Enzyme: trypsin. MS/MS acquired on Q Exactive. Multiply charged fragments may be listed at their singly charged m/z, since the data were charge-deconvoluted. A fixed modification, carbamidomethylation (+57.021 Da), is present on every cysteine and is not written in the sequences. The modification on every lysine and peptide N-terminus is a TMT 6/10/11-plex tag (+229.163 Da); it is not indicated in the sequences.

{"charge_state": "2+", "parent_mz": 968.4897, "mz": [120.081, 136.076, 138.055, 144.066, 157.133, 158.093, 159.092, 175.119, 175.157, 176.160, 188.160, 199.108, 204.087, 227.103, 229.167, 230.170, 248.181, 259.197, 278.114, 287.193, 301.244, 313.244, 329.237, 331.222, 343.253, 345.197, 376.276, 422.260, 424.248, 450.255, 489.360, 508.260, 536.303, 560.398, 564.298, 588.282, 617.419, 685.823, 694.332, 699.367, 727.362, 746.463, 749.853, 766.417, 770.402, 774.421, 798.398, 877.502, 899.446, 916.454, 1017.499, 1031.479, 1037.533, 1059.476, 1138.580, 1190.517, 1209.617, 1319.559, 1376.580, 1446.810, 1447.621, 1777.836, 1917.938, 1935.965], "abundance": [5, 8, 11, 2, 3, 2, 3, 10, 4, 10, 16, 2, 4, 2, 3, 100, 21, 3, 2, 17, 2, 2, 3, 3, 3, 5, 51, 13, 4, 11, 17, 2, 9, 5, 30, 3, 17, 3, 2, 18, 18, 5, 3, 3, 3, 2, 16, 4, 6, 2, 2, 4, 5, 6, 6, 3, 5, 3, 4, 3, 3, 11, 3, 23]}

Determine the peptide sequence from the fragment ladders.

For precursor m/z 968.4897 and charge 2+: neutral mass 1934.965 Da.

y series read C-terminus first; origin at water plus a proton (19.018):
y1 376.276: +357.258 = K(+229.16)
y2 489.360: +113.084 = L/I
y3 560.398: +71.038 = A
y4 617.419: +57.021 = G
y5 746.463: +129.044 = E
y6 877.502: +131.039 = M
y7 1037.533: +160.031 = C(+57.02)
y8 1138.580: +101.047 = T
y9 1209.617: +71.037 = A
MH+ - last y ion: 726.36 = a gap (residues unknown)

b series from the N-terminal end, starting value H+ (1.007):
b1 287.193: +286.186 = G with the terminal +229.16
b2 450.255: +163.062 = Y
b3 564.298: +114.043 = N
b4 727.362: +163.064 = Y
b5 798.398: +71.036 = A
b6 899.446: +101.048 = T
b7 1059.476: +160.030 = C(+57.02)
b8 1190.517: +131.041 = M
b9 1319.559: +129.042 = E
b10 1376.580: +57.021 = G
b11 1447.621: +71.041 = A
Beyond the last b ion, up to the whole peptide (MH+, less water): 470.34 = tentatively K(+229.16) + L/I, order unknown

The match is the peptide GYNYATCMEGALK. Its calculated mass is 1934.964 Da. Caveat: nothing in these steps tells L from I.

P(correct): 99%
Explained peaks: 376.276 y1, 489.360 y2, 560.398 y3, 617.419 y4, 746.463 y5, 877.502 y6, 1037.533 y7, 1138.580 y8, 1209.617 y9, 287.193 b1, 450.255 b2, 564.298 b3, 727.362 b4, 798.398 b5, 899.446 b6, 1059.476 b7, 1190.517 b8, 1319.559 b9, 1376.580 b10, 1447.621 b11, 259.197 a1, 422.260 a2, 536.303 a3, 699.367 a4, 770.402 a5, 1031.479 a7, 1935.965 precursor, 278.114 internal YN, 136.076 Imm-Y, 230.170 whole tag